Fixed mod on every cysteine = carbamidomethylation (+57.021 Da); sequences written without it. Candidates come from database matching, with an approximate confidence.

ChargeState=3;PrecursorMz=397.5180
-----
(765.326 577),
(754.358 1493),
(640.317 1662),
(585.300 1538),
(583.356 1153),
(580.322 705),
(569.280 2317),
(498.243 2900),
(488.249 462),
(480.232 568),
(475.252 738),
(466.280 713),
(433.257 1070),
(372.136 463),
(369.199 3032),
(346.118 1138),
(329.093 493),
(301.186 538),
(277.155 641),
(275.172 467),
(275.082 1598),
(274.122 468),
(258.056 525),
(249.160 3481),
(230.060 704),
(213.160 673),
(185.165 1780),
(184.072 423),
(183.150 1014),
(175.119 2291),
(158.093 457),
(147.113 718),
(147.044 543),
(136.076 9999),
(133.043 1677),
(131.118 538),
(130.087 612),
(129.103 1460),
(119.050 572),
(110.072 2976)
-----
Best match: YLCNAAEGHR [near certain, 99%]
Monoisotopic mass: 1189.5298 Da; Mass error: +2.0 ppm; Intensity explained: 67%; Cleavages seen: 7 of 9; From protein: Ankyrin repeat domain-containing protein 50 (ANKRD50, Q9ULJ7); Organism: Homo sapiens; Measured neutral mass: 1189.532 Da; Order taken from the database: Y1-L2, G8-H9
Peak identities: 110.072 (imm(H)), 133.043 (imm(C(cam))), 136.076 (imm(Y)), 158.093 (y1-NH3), 175.119 (y1), 249.160 (a2), 274.122 (internal LC), 275.082 (internal CN), 277.155 (b2), 346.118 (internal CNA), 369.199 (y3), 480.232 (y4-H2O), 498.243 (y4), 569.280 (y5), 640.317 (y6), 754.358 (y7)

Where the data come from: Taxonomy: Homo sapiens. Digestion enzyme: trypsin. Note that fragmentation was by HCD.